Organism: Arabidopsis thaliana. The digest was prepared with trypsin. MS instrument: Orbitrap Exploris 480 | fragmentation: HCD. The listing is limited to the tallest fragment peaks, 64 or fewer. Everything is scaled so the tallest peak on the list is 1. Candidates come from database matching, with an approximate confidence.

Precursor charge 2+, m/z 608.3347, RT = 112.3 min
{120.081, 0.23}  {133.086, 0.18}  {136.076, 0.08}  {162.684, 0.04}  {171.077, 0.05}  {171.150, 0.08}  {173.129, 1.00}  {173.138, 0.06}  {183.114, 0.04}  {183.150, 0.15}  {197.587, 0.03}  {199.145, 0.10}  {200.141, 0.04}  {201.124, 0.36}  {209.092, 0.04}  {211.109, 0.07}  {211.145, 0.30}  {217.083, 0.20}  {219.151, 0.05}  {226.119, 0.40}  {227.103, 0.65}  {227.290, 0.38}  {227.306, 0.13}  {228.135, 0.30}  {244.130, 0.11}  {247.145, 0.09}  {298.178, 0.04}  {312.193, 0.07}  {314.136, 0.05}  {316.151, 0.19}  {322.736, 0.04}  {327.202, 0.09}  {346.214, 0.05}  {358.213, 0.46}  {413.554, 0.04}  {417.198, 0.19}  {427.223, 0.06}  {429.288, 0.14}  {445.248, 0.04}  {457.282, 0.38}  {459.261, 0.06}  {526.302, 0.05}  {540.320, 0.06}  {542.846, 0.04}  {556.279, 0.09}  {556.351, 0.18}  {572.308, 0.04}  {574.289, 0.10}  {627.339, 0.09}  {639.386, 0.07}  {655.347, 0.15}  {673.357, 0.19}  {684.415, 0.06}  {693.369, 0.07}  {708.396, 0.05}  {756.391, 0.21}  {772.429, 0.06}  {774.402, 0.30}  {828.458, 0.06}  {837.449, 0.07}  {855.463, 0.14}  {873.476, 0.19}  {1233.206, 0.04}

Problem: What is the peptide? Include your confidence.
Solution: SLDTPLFVVQP [firm, 99%]

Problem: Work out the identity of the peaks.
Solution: {"120.081": "immonium F", "173.129": "a2+", "183.114": "b2-H2O+", "201.124": "b2+", "226.119": "y2-H2O+", "227.103": "y2-NH3+", "244.130": "y2+", "312.193": "int TPL", "314.136": "int DTP", "316.151": "b3+", "327.202": "int VVQ", "346.214": "int FVV", "358.213": "int PLF", "417.198": "b4+", "427.223": "int LDTP", "457.282": "int PLFV", "459.261": "int TPLF", "556.351": "int PLFVV", "572.308": "y5-NH3+", "627.339": "b6+", "684.415": "int PLFVVQ", "756.391": "b7-H2O+", "774.402": "b7+", "855.463": "b8-H2O+", "873.476": "b8+"}

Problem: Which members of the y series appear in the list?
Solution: y2.

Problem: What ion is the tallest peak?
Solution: Peak at m/z 173.129, assigned a2+: the first 2 residues (SL), charge 1+, minus CO.

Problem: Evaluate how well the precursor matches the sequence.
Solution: The theoretical value, m/z 608.3346, yields a relative error of +0.1 ppm.

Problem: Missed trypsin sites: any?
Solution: It has none.